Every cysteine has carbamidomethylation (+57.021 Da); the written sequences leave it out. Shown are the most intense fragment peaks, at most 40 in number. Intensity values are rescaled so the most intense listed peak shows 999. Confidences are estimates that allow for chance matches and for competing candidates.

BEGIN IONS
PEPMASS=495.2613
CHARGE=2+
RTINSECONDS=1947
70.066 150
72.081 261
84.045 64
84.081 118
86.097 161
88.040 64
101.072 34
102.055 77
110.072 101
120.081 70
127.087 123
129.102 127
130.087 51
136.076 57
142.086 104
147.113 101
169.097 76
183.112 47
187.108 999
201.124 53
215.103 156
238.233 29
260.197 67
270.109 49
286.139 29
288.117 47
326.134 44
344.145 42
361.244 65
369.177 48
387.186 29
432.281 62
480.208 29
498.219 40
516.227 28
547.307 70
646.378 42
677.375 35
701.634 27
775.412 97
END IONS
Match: DVEVDATLK
Confidence: confident
Mods: none; Molecular formula: C42H72N10O17; Precursor mass error: +0.4 ppm; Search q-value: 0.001; Protein: Collagen alpha-1(II) chain (Col2a1, P05539); Residues the ladder does not order: D1-V2
Peak assignments: [(72.081, "imm(V)"), (84.045, "imm(E-H2O)"), (84.081, "imm(K-NH3)"), (86.097, "imm(L/I)"), (88.040, "a1"), (102.055, "imm(E)"), (129.102, "y1-H2O"), (130.087, "y1-NH3"), (147.113, "y1"), (187.108, "a2"), (215.103, "b2"), (260.197, "y2"), (270.109, "internal-DAT-H2O"), (286.139, "internal-VDA"), (288.117, "internal-DAT"), (326.134, "b3-H2O"), (344.145, "b3"), (361.244, "y3"), (387.186, "internal-VDAT"), (432.281, "y4"), (547.307, "y5"), (646.378, "y6"), (775.412, "y7")]

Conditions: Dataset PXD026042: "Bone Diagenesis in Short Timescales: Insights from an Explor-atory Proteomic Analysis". The specimen is from Rattus rattus. Exploratory bottom-up proteomics of rat limb bones to see how post-mortem conditions affect bone protein decay over short forensic timescales. Whole carcasses and excised fleshed limbs were exposed on a plastic surface, and defleshed bones were buried in soil. Samples were retrieved at intervals over 28 weeks, with 0-week controls. The sample: material: limb bone; extract: acid-insoluble guanidine hydrochloride extract. The peptides result from digestion with trypsin. The peptides were measured on Q Exactive HF.